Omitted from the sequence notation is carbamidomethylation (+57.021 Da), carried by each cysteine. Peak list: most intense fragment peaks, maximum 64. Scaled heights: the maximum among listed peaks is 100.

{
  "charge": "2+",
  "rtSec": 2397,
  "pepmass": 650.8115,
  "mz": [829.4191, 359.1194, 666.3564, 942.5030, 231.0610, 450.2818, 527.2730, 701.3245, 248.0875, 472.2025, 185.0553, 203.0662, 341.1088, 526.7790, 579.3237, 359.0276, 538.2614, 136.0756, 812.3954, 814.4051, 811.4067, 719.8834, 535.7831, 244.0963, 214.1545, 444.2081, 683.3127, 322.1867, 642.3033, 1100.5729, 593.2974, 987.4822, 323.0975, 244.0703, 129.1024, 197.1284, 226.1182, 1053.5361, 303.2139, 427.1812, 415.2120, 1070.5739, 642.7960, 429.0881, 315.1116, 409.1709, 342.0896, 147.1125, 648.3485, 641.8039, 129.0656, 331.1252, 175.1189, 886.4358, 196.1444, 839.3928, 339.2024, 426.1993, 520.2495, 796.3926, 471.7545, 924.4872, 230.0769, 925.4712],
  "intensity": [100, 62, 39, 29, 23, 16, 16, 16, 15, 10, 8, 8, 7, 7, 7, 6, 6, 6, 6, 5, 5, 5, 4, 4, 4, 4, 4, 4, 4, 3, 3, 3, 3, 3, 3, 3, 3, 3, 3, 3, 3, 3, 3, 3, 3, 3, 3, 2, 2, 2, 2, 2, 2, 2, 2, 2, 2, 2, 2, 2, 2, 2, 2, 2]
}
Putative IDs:
1) DDQIYSEFRK (prob. 0.99)
Molecular formula: C57H85N15O20 | Precursor mass error: -0.8 ppm | Share of listed intensity explained: 75% | Bonds covered: 9 of 9 | From protein: Protein PBDC1 (PBDC1, Q9BVG4) | Location: 68-77 | Species: Homo sapiens | Neutral mass: 1299.608 Da | Order not shown by the fragments: none
Ions assigned:
m/z 129.1024: y1-H2O
m/z 136.0756: imm. Y
m/z 147.1125: y1
m/z 203.0662: a2
m/z 231.0610: b2
m/z 303.2139: y2
m/z 331.1252: a3
m/z 341.1088: b3-H2O
m/z 342.0896: b3-NH3
m/z 359.1194: b3
m/z 415.2120: y6++
m/z 444.2081: a4
m/z 450.2818: y3
m/z 471.7545: y7++
m/z 472.2025: b4
m/z 520.2495: internal SEFR
m/z 526.7790: y8-H2O++
m/z 527.2730: y8-NH3++
m/z 535.7831: y8++
m/z 579.3237: y4
m/z 593.2974: y9++
m/z 641.8039: precursor-H2O++
m/z 642.3033: precursor-NH3++
m/z 648.3485: y5-H2O
m/z 666.3564: y5
m/z 811.4067: y6-H2O
m/z 812.3954: y6-NH3
m/z 829.4191: y6
m/z 924.4872: y7-H2O
m/z 925.4712: y7-NH3
m/z 942.5030: y7
m/z 1053.5361: y8-NH3

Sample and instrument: Source species: Homo sapiens. Which fragmentation method? HCD.